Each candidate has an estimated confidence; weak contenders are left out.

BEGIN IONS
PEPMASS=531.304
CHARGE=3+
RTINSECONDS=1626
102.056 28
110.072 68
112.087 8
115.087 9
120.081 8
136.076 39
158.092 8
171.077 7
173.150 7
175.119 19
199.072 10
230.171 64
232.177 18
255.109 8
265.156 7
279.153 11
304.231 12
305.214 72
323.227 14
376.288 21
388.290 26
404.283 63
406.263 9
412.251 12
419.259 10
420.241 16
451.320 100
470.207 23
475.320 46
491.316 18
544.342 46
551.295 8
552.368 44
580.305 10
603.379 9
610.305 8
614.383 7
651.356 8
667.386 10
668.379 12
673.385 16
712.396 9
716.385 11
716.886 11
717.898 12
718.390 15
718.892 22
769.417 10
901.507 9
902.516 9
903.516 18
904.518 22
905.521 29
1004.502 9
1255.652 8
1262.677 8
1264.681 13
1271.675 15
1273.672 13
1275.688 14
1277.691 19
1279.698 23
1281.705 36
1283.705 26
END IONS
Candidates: {"(tmtpro)-VSYDRDTK(tmtpro)": "confident, 99%"}
Mods: a TMTpro tag on the N-terminus and a TMTpro tag on K8
Calculated mass: 1590.8863 Da
Cleavages seen: 5 of 7
Order not fixed by the main ion series: Y3-D4, R5-D6
Peaks accounted for: 112.087 = Imm-R-17, 136.076 = Imm-Y, 305.214 = intact tag, 376.288 = a1, 404.283 = b1, 412.251 = y4^2, 451.320 = y1, 491.316 = b2, 551.295 = y6^2, 552.368 = y2

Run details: This sample is of Arabidopsis thaliana origin. Nine-day-old seedlings were lysed in SDT buffer, digested with trypsin by FASP, and 100 µg peptides per sample were TMT-labelled. The pooled peptides were fractionated and analysed by LC-MS/MS on a Q Exactive HF. The digesting enzyme was trypsin. Fragmentation: HCD; instrument: Q Exactive HF.